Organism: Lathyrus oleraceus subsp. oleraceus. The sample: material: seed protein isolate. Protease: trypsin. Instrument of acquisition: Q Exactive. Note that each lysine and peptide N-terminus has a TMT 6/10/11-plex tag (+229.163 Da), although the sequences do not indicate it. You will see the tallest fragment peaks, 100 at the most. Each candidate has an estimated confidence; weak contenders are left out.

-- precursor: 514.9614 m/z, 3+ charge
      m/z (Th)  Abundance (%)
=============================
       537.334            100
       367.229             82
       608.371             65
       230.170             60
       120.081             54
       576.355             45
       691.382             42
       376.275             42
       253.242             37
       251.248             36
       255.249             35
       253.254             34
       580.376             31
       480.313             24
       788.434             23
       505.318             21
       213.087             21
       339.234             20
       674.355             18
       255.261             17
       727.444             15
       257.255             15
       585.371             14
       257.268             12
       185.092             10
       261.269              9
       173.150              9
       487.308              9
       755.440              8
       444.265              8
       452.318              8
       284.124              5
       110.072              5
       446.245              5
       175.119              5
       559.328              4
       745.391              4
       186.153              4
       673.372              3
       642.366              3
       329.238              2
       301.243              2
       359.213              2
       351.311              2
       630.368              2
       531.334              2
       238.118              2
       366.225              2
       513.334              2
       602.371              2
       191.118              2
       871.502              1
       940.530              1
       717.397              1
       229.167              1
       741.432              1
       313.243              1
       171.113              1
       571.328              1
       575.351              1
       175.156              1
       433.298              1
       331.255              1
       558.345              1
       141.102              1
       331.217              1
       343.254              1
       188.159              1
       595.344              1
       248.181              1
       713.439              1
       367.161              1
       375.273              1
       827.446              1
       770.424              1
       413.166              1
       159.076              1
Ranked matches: {"HIGAFPDAEK": "secure"}
Monoisotopic mass: 1541.8608 Da
Taxon: Pisum sativum
Residues the ladder does not order: none
What each peak is:
110.072  imm(H)
120.081  imm(F)
171.113  internal-IG
185.092  internal-PD-CO
213.087  internal-PD
230.170  tag ion
284.124  internal-PDA
339.234  a1
367.229  b1
376.275  y1
413.166  internal-PDAE
452.318  a2
480.313  b2
487.308  y2-H2O
505.318  y2
537.334  b3
558.345  y3-H2O
559.328  y3-NH3
576.355  y3
580.376  a4
608.371  b4
673.372  y4-H2O
674.355  y4-NH3
691.382  y4
727.444  a5
755.440  b5
770.424  y5-H2O
788.434  y5